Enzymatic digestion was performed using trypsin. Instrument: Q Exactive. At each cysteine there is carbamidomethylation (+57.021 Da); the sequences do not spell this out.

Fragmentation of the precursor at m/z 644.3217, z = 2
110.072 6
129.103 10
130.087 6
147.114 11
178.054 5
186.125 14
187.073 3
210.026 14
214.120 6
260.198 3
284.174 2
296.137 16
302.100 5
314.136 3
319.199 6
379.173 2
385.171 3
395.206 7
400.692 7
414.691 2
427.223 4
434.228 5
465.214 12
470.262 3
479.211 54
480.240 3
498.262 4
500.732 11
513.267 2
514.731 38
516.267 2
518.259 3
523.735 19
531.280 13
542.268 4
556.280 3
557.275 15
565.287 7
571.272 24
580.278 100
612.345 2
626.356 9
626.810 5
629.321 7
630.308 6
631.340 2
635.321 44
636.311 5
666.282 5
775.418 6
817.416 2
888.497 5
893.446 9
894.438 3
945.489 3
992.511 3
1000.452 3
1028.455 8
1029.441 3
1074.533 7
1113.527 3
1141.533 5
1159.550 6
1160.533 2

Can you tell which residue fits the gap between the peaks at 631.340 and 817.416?
gap=186.076; residue=tryptophan (W); residue mass=186.079

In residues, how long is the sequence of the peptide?
It has 11 residues.

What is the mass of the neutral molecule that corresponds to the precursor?
1286.629 Da. Working: subtract the proton mass 1.00728 from the m/z, then multiply by 2.

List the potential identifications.
NVEGAWIQDQK
How sure: firm, 98%

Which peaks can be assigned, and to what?
129.103 (y1-18); 130.087 (y1-17); 147.114 (y1); 186.125 (a2); 214.120 (b2); 518.259 (y4); 631.340 (y5); 635.321 (prec-18^2); 817.416 (y6); 945.489 (y8); 1074.533 (y9); 1141.533 (b10)

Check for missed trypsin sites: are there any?
None present.